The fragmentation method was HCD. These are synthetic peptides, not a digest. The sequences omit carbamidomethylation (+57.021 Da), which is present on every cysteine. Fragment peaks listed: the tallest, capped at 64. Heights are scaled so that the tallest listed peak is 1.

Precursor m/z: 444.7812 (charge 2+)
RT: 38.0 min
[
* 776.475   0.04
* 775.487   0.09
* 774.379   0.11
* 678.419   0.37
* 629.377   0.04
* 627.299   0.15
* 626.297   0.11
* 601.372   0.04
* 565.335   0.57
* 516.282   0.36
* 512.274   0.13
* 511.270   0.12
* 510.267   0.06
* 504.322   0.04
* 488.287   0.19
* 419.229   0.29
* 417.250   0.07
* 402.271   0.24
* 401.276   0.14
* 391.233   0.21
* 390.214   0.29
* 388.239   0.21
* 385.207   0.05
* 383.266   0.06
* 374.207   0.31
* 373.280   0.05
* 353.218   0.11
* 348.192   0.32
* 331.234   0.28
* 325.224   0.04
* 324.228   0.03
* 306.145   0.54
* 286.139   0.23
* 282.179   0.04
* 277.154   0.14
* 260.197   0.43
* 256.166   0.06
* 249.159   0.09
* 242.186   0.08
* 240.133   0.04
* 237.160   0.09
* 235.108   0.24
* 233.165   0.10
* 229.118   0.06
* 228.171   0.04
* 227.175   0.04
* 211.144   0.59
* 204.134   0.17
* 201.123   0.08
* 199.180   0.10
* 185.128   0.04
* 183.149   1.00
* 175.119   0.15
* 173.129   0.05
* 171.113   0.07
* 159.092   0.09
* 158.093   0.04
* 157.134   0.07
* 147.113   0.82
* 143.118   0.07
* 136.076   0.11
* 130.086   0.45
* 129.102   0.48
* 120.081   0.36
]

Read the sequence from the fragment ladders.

Precursor neutral mass is 887.548 Da (m/z 444.7812, charge state 2+).

y ladder as read from the C-terminus, with water plus a proton (19.018) as the base:
y1 147.113: +128.095 = K
y2 260.197: +113.084 = L/I
y3 331.234: +71.037 = A
y4 402.271: +71.037 = A
y5 565.335: +163.064 = Y
y6 678.419: +113.084 = L/I
Whole peptide (MH+) minus the last y ion: 210.14 = a gap consistent with L/I + P

Reading from the N-terminal end, the b series starts at a proton (1.007):
b2 211.144: +210.137 = a gap consistent with L/I + P
b3 324.228: +113.084 = L/I

Result: {210.137}LYAALK, incomplete where a mass is shown. L stands for leucine or isoleucine, which have the same mass.

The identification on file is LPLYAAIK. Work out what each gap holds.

The gap of 210.137 is LP, calculated 210.137.
Total: 887.548 Da calculated, 887.548 Da from the precursor.

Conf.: near certain, 99%
Labelled peaks: 147.113 [y1]; 260.197 [y2]; 331.234 [y3]; 402.271 [y4]; 565.335 [y5]; 678.419 [y6]; 388.239 [y7^2]; 211.144 [b2]; 324.228 [b3]; 129.102 [y1-18]; 130.086 [y1-17]; 242.186 [y2-18]; 183.149 [a2]; 157.134 [int(AI-28)]; 185.128 [int(AI)]; 235.108 [int(YA)]; 249.159 [int(LY-28)]; 256.166 [int(AAI)]; 277.154 [int(LY)]; 306.145 [int(YAA)]; 348.192 [int(LYA)]; 374.207 [int(PLY)]; 419.229 [int(LYAA)]; 516.282 [int(PLYAA)]; 136.076 [imm Y]